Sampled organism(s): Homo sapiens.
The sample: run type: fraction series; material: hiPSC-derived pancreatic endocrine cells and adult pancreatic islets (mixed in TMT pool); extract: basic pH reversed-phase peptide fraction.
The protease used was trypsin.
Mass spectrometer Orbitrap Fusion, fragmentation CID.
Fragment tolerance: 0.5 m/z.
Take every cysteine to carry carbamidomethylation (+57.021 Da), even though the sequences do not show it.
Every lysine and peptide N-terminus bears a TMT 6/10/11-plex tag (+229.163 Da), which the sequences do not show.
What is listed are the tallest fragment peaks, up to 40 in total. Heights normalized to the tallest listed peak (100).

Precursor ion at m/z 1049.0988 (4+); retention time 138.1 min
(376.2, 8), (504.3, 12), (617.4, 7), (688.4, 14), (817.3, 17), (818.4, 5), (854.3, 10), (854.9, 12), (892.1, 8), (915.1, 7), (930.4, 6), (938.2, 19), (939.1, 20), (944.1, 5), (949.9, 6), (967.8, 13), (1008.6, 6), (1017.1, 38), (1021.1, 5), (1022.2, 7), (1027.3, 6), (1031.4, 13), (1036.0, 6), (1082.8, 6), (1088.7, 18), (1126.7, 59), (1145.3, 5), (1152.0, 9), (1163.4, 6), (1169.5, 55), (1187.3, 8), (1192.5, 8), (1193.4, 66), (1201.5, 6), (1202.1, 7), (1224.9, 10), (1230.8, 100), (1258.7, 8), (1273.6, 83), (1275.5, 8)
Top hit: KKPTPIQLNPAPDGSAVNGTSSAETNLEALQK
Est. probability: 0.90
Mods: only the fixed ones; Molecular formula: C172[13C]16H314N44[15N]4O58; Precursor error: +3.5 ppm; Bonds covered: 12 of 31; Protein: Dual specificity mitogen-activated protein kinase kinase 1 (MAP2K1, Q02750); Species: Homo sapiens; Precursor neutral mass: 4192.366 Da
Peak labels: y_1 = 376.2; y_2 = 504.3; y_3 = 617.4; y_4 = 688.4; y_5 = 817.3; y_5 M+1 = 818.4; b_9^2 = 854.9; b_20^3 = 892.1; y_6 = 930.4; b_11^2 = 939.1; b_24^3 = 1017.1; b_26^3 = 1088.7; b_27^3 = 1126.7; b_16^2 = 1152.0; b_28^3 = 1169.5; b_30^3 = 1230.8; b_18^2 = 1258.7; b_31^3 = 1273.6